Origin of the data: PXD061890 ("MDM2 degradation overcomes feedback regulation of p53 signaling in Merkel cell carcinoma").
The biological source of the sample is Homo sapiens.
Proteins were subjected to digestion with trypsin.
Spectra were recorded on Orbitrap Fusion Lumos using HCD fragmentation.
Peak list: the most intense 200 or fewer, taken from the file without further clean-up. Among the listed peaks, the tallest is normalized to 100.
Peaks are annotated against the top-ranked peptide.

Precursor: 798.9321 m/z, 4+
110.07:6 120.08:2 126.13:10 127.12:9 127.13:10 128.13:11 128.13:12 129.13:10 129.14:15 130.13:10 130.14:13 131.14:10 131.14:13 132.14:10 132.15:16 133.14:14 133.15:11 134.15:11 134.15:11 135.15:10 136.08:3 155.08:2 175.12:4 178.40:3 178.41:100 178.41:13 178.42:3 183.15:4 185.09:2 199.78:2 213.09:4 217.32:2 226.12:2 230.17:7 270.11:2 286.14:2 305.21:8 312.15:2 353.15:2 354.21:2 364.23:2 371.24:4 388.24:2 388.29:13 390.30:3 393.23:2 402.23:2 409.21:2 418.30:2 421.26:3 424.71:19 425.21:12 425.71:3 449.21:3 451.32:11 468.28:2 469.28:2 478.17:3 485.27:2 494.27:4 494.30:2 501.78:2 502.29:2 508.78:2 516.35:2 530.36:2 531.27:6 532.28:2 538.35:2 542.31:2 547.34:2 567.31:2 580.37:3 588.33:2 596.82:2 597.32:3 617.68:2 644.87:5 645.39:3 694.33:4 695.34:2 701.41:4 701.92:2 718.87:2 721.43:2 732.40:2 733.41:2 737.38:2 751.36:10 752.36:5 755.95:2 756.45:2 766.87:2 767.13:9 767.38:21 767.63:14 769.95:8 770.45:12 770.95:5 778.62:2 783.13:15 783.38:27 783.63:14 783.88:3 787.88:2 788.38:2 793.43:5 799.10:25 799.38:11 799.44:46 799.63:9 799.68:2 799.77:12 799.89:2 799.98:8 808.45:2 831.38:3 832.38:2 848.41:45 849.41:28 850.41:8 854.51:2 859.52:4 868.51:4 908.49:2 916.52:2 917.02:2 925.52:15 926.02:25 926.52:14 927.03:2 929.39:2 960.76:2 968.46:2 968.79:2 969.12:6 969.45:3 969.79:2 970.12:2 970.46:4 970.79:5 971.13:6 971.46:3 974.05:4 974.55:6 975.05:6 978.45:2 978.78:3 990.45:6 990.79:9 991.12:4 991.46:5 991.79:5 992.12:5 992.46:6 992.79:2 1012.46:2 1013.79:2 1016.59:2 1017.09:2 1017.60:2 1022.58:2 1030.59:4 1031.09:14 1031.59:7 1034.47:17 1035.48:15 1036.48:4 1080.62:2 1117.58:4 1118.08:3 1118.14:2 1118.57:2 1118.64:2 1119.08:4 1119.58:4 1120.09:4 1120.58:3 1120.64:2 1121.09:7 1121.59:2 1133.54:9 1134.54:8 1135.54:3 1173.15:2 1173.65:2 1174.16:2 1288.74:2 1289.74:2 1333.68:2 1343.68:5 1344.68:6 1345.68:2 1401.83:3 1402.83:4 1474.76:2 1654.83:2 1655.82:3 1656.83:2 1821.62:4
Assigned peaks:
175.12  y1 +R
371.24  y3 +PV
531.27  y4 +C(+57.02)
694.33  y5 +Y
751.36  y6 +G
848.41  y7 +P
424.71  y7^2+
1034.47  y9 +GE
1133.54  y10 +V
1343.68  y12 +PI
1654.83  y15 +PVD
530.36  b2 +(+304.21)-KP
645.39  b3 +D
402.23  b5^2+ +GT
588.33  b9^2+
1288.74  b10 +L
644.87  b10^2+
1401.83  b11 +L
701.41  b11^2+
769.95  b12^2+ +H
925.52  b15^2+ +PVD
974.05  b16^2+ +P
1030.59  b17^2+ +I
1173.15  b20^2+ +VGE
354.21  y3-17
831.38  y7-17
393.23  b5-18^2+
494.27  b7-18^2+
916.52  b15-18^2+
270.11  int(PDG)
286.14  int(VGE)
312.15  int(PVD)
364.23  int(LLH)
409.21  int(PVDP)
421.26  int(GLLH)
449.21  int(HPVD)
478.17  int(PGYC(+57.02))
110.07  immonium H
136.08  immonium Y
305.21  intact tag
126.13  tag reporter
127.12  tag reporter
127.13  tag reporter
128.13  tag reporter
128.13  tag reporter
129.13  tag reporter
129.14  tag reporter
130.13  tag reporter
130.14  tag reporter
131.14  tag reporter
131.14  tag reporter
132.14  tag reporter
132.15  tag reporter
133.14  tag reporter
133.15  tag reporter
134.15  tag reporter
134.15  tag reporter
135.15  tag reporter
425.21  y7^2+ M+1
425.71  y7^2+ M+2
532.28  y4 M+1
695.34  y5 M+1
701.92  b11^2+ M+1
752.36  y6 M+1
770.45  b12^2+ M+1
770.95  b12^2+ M+2
832.38  y7-17 M+1
849.41  y7 M+1
850.41  y7 M+2
917.02  b15-18^2+ M+1
926.02  b15^2+ M+1
926.52  b15^2+ M+2
927.03  b15^2+ M+3
974.55  b16^2+ M+1
975.05  b16^2+ M+2
1035.48  y9 M+1
1036.48  y9 M+2
1134.54  y10 M+1
1135.54  y10 M+2
1173.65  b20^2+ M+1
1174.16  b20^2+ M+2
1289.74  b10 M+1
1344.68  y12 M+1
1345.68  y12 M+2
1402.83  b11 M+1
1655.82  y15 M+1
1656.83  y15 M+2
Interpretation: (+304.21)-KPDGTTTLGLLHPVDPIVGEPGYC(+57.02)PVR
Match confidence: likely
Not ruled out: K(+304.21)PDGTTTLGLLHPVDPIVGEPGYC(+57.02)PVR [long shot]
Protein: Bromodomain-containing protein 7 (BRD7, Q9NPI1)
Measured neutral mass: 3191.699 Da